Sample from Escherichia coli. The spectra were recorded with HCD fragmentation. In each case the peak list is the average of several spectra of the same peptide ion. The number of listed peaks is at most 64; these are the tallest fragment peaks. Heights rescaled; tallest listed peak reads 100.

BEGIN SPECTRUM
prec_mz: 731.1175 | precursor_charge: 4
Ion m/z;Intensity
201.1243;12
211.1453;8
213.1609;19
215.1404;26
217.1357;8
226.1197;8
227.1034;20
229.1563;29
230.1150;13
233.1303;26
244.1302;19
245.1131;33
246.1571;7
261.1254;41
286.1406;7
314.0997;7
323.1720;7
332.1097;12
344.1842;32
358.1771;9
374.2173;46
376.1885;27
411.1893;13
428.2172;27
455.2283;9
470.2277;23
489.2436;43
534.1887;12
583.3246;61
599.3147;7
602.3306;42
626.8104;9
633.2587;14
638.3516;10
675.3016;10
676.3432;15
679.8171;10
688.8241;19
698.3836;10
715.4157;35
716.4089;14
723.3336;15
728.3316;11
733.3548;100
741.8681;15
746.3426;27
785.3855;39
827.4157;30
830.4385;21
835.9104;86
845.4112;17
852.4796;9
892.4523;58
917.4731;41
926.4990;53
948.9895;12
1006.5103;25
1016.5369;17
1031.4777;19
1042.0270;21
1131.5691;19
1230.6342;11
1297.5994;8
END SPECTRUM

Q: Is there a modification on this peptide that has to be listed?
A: Yes. Modification entry: oxidation on M15.

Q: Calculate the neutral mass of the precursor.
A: Computed: 2920.441 Da. Method: (m/z − 1.00728) × 4.

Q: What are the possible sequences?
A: VLDDTMAVADILTSM[Oxidation]VVDVSDLLDQAR [0.99]

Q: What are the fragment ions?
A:
213.1609: b2
246.1571: y2
286.1406: int(VAD)
314.0997: int(DDT-H2O)
332.1097: int(DDT)
374.2173: y3
428.2172: int(LDQA)
489.2436: y4
602.3306: y5
675.3016: b6
698.3836: y6-NH3
715.4157: y6
716.4089: y6 isotope
728.3316: b7-H2O
746.3426: b7
830.4385: y7
845.4112: b8
917.4731: y8
1016.5369: y9
1031.4777: b10
1131.5691: y10
1230.6342: y11

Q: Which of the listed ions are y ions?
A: y2, y3, y4, y5, y6, y7, y8, y9, y10 and y11.

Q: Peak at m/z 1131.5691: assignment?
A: Identity of m/z 1131.5691: y10 - the last 10 residues (DVSDLLDQAR), charge 1+.

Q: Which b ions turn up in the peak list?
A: b2, b6, b7, b8 and b10.

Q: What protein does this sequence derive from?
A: Adenylosuccinate synthetase (purA, P0A7D4), residues 187 to 213.